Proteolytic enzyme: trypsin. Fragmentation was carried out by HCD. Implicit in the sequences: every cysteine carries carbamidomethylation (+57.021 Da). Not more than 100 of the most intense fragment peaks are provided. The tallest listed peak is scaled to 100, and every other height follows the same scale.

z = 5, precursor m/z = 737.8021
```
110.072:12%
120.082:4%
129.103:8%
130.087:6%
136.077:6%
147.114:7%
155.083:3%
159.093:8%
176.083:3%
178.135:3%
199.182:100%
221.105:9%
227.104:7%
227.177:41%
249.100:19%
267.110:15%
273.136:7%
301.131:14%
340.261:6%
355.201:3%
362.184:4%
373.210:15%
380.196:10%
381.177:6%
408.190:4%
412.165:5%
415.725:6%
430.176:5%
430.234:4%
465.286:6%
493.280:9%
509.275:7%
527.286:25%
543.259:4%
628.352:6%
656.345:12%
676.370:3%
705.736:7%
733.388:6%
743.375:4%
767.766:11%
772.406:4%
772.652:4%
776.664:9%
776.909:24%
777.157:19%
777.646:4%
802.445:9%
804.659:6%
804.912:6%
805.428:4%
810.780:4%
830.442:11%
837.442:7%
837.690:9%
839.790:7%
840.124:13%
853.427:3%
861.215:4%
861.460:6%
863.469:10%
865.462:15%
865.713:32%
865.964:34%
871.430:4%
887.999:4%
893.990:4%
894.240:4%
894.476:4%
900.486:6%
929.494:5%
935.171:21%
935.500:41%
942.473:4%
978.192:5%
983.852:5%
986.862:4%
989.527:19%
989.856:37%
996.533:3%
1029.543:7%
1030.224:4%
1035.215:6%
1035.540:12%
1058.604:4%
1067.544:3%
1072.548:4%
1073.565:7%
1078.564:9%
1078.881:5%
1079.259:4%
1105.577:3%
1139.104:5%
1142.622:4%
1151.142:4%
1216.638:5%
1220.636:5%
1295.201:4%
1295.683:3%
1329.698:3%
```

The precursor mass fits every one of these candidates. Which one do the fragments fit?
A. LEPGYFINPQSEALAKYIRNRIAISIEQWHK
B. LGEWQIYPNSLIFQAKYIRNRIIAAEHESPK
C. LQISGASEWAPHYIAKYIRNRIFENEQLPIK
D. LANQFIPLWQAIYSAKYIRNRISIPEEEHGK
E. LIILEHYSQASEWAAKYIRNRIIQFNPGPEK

E - LIILEHYSQASEWAAKYIRNRIIQFNPGPEK. Per candidate, the matched b and y ions number 2 for A, 3 for B, 3 for C, 2 for D and 17 for E.

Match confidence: 0.99
Fragment annotation:
147.114 y1+
373.210 y3+
430.234 y4+
527.286 y5+
1029.543 y9+
1142.622 y10+
705.736 y18+++
1151.142 y19++
767.766 y19+++
810.780 y20+++
839.790 y21+++
863.469 y22+++
935.171 y24+++
989.527 y25+++
1035.215 y26+++
227.177 b2+
340.261 b3+
129.103 y1-H2O+
130.087 y1-NH3+
355.201 y3-H2O+
509.275 y5-H2O+
199.182 a2+
362.184 int(LEH-H2O)
380.196 int(LEH)
381.177 int(PGPE)
412.165 int(EHY-H2O)
430.176 int(EHY)
493.280 int(ILEH)
543.259 int(LEHY)
110.072 immonium H
120.082 immonium F
136.077 immonium Y
159.093 immonium W
840.124 y21+++ isotope
935.500 y24+++ isotope
989.856 y25+++ isotope